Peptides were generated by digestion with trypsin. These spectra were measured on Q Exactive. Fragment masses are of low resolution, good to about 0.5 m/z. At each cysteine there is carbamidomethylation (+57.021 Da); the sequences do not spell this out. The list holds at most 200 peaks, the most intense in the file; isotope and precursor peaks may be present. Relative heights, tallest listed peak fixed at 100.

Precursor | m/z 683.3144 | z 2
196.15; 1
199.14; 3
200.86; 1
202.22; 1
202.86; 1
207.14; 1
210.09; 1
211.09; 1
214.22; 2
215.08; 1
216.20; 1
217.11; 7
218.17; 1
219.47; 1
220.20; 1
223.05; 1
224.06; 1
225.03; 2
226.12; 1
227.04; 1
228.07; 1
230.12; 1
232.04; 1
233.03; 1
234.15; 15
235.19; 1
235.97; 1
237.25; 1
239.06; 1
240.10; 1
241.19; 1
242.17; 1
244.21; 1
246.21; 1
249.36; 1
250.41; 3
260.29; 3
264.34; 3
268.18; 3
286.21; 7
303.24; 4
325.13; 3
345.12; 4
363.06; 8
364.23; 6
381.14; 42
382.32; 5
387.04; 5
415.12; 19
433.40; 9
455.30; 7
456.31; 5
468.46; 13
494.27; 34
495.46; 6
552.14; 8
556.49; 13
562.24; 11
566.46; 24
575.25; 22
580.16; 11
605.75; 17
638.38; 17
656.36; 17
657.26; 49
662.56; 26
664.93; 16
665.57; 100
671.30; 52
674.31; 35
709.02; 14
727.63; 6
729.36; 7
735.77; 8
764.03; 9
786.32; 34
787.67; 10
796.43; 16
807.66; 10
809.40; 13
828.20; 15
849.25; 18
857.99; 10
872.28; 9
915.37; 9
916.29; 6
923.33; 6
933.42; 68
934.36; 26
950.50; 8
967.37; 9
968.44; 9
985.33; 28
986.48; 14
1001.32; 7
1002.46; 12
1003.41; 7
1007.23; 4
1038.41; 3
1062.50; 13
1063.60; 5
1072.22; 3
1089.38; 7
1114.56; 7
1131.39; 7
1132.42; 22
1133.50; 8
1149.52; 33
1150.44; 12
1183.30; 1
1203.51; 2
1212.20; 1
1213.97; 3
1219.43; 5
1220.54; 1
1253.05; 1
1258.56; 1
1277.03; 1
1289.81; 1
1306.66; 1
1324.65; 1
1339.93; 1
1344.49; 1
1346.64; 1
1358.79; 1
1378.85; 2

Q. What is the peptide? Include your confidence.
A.
1) DTSEFEYLFSK 0.99

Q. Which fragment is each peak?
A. 199.14 = b2-H2O | 234.15 = y2 | 363.06 = y3-H2O | 381.14 = y3 | 382.32 = y3 M+1 | 415.12 = b4-H2O | 494.27 = y4 | 495.46 = y4 M+1 | 552.14 = a5 | 562.24 = b5-H2O | 575.25 = y9²⁺ | 580.16 = b5 | 657.26 = y5 | 674.31 = prec-H2O²⁺ | 786.32 = y6 | 872.28 = b7 | 915.37 = y7-H2O | 933.42 = y7 | 934.36 = y7 M+1 | 967.37 = b8-H2O | 985.33 = b8 | 986.48 = b8 M+1 | 1062.50 = y8 | 1063.60 = y8 M+1 | 1131.39 = y9-H2O | 1132.42 = b9 | 1133.50 = b9 M+1 | 1149.52 = y9 | 1150.44 = y9 M+1 | 1219.43 = b10 | 1220.54 = b10 M+1

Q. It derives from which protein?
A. Formin-1 (Fmn1, Q05860), residues 1025 to 1035.